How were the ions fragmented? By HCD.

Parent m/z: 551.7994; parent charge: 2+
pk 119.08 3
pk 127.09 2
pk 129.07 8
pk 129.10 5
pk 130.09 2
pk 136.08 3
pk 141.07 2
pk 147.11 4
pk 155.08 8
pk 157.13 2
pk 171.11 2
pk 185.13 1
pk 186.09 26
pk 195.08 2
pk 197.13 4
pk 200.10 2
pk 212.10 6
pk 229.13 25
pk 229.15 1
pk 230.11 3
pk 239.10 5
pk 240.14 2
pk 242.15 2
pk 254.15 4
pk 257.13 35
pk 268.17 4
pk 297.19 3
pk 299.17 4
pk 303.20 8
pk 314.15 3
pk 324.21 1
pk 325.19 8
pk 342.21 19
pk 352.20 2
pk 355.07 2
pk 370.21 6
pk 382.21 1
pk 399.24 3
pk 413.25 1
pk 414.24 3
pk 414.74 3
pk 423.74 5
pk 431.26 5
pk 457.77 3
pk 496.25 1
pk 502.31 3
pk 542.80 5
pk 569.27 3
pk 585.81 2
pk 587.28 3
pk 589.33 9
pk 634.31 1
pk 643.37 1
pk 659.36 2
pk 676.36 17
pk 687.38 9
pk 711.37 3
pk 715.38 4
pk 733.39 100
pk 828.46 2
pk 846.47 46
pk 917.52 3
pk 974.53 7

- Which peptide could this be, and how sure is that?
  GAGALGSSAQGVK (99%)

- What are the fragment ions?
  [(129.07, "b2"), (129.10, "y1-H2O"), (130.09, "y1-NH3"), (147.11, "y1"), (157.13, "int. AL-CO"), (171.11, "int. LG"), (185.13, "int. AL"), (186.09, "b3"), (200.10, "int. AQ"), (229.13, "a4"), (229.15, "y2-NH3"), (242.15, "int. GAL"), (257.13, "b4"), (299.17, "int. GALG"), (303.20, "y3"), (342.21, "a5"), (352.20, "b5-H2O"), (370.21, "b5"), (413.25, "y4-H2O"), (414.24, "y4-NH3"), (414.74, "y9-H2O²⁺"), (423.74, "y9²⁺"), (431.26, "y4"), (496.25, "b7-H2O"), (542.80, "prec-H2O²⁺"), (589.33, "y6"), (676.36, "y7"), (715.38, "y8-H2O"), (733.39, "y8"), (828.46, "y9-H2O"), (846.47, "y9"), (974.53, "y11")]

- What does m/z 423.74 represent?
  m/z 423.74 represents y9²⁺, namely the last 9 residues (LGSSAQGVK), charge 2+.

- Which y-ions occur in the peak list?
  y1, y3, y4, y6, y7, y8, y9 and y11.

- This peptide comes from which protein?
  Probable palmitoyltransferase ZDHHC11B (ZDHHC11B, P0C7U3), residues 302 to 314; it is shared, with other genes numbering 1.

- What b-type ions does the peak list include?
  b2, b3, b4 and b5.